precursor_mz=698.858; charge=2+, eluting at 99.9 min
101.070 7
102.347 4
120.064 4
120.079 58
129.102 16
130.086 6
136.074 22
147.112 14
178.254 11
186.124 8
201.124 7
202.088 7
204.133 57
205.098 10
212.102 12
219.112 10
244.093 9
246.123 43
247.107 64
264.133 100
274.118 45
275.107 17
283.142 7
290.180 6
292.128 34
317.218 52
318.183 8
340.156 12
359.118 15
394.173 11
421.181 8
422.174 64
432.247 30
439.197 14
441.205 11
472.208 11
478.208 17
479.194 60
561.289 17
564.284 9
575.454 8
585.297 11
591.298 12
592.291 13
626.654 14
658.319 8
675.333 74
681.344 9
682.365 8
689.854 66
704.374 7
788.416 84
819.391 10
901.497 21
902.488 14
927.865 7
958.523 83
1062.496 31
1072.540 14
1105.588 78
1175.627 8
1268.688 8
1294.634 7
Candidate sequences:
  QYFGLLNEDLGK - 0.99
Molecular formula: C64H97N15O20
Matched intensity: 76%
Bond coverage: 10 of 11
Observed mass: 1395.701 Da
Ions assigned: a1 at 101.070 | F immonium at 120.079 | y1-H2O at 129.102 | y1-NH3 at 130.086 | Y immonium at 136.074 | y1 at 147.112 | y2-H2O at 186.124 | y2 at 204.133 | int. FG at 205.098 | int. NE at 244.093 | a2 at 264.133 | b2-H2O at 274.118 | b2-NH3 at 275.107 | b2 at 292.128 | y3 at 317.218 | int. FGL at 318.183 | int. NED at 359.118 | b3-H2O at 421.181 | b3-NH3 at 422.174 | y4 at 432.247 | b3 at 439.197 | b4-H2O at 478.208 | b4-NH3 at 479.194 | y5 at 561.289 | b5-H2O at 591.298 | y6 at 675.333 | prec-H2O(2+) at 689.854 | b6-H2O at 704.374 | y7 at 788.416 | b7-NH3 at 819.391 | y8 at 901.497 | y9 at 958.523 | b9-H2O at 1062.496 | y10 at 1105.588

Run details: Sample conditions: organism: Saccharomyces cerevisiae. Enzyme: trypsin. Ions fragmented via HCD.